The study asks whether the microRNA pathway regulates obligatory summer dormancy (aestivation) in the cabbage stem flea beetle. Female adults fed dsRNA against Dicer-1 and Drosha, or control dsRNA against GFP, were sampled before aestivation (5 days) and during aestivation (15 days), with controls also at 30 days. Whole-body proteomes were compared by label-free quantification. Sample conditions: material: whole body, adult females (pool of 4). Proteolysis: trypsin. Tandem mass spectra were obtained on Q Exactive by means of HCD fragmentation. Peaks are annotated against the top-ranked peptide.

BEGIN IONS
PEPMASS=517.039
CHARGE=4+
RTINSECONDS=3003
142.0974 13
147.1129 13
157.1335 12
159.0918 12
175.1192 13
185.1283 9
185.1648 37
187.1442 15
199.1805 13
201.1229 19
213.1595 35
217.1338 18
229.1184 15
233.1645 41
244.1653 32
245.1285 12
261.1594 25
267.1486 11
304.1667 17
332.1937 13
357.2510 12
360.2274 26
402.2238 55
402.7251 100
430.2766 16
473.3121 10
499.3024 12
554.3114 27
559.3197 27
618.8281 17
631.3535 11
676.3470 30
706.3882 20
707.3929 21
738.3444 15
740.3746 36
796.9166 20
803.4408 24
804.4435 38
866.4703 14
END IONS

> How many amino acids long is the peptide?
19 residues.

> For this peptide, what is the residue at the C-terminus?
The residue is lysine (K).

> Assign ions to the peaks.
147.11: y1 +K
244.17: y2 +P
357.25: y3 +L
866.47: y7
554.31: y10^2 +GAI
618.83: y11^2 +E
676.35: y12^2 +D
740.37: y14^2 +GA
796.92: y15^2 +L
213.16: b2 +VL
360.23: b3 +F
473.31: b4 +L
185.16: a2

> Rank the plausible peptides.
#1 VLFLLGADEGAIHKEDLPK - confident, 99%
Likely also present: IDPFEAALR (2+, m/z 516.28): y1 175.12, b2 229.12, y4 430.28, y5 559.32, y6 706.39, y7 803.44